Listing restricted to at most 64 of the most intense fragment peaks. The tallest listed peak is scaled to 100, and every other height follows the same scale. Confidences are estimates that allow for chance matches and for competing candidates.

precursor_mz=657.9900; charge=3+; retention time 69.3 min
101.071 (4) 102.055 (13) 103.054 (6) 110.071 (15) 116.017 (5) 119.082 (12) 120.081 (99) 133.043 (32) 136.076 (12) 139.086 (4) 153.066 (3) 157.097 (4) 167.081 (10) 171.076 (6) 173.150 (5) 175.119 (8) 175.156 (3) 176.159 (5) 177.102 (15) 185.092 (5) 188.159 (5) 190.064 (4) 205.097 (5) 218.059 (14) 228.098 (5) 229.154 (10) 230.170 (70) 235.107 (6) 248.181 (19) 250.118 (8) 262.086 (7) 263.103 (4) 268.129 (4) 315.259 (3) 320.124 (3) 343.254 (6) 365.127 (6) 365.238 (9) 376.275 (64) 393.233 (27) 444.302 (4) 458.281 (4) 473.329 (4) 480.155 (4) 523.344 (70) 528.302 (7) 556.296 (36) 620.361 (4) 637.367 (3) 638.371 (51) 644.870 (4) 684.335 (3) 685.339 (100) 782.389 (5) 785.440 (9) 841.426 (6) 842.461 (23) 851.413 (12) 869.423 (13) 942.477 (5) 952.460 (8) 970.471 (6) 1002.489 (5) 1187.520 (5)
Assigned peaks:
376.275,y1 +K[TMT6plex]
523.344,y2 +F
638.371,y3 +D
785.440,y4 +F
842.461,y5 +G
1002.489,y6 +C[Carbamidomethyl]
393.233,b1 +[TMT6plex]-Y
556.296,b2 +Y
685.339,b3 +E
782.389,b4 +P
869.423,b5 +S
970.471,b6 +T
1187.520,b8 +C[Carbamidomethyl]G
620.361,y3-18
851.413,b5-18
952.460,b6-18
365.238,a1
528.302,a2
841.426,a5
942.477,a6
157.097,internal-PS-28
167.081,internal-PS-18
177.102,internal-GF-28
185.092,internal-PS
190.064,internal-C[Carbamidomethyl]G-28
205.097,internal-GF
218.059,internal-C[Carbamidomethyl]G
235.107,internal-FD-28
262.086,internal-TC[Carbamidomethyl]
263.103,internal-FD
320.124,internal-GFD
365.127,internal-C[Carbamidomethyl]GF
480.155,internal-C[Carbamidomethyl]GFD
102.055,immonium E
120.081,immonium F
133.043,immonium C(cam)
136.076,immonium Y
230.170,whole tag
Assignment: [TMT6plex]-YYEPSTC[Carbamidomethyl]GFDFK[TMT6plex]
P(correct): 0.99
PTMs: a TMT 6/10/11-plex tag on the N-terminus, carbamidomethylation on C7 and a TMT 6/10/11-plex tag on K12; Chemical formula: C86[13C]8H132N16[15N]2O26S; Precursor mass error: -0.4 ppm; Explained intensity: 83%; Bond coverage: 11 of 11; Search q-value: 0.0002; Protein match: Aspartate aminotransferase (GOT2, A0A669C215); Location: 179-190; Taxon: Oreochromis niloticus

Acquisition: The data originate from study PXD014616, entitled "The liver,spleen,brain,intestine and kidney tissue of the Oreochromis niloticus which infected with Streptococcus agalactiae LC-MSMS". Sample from Oreochromis niloticus niloticus. Experimental condition: fraction: 10. Digest: trypsin. Mass spectrometer Q Exactive, fragmentation HCD.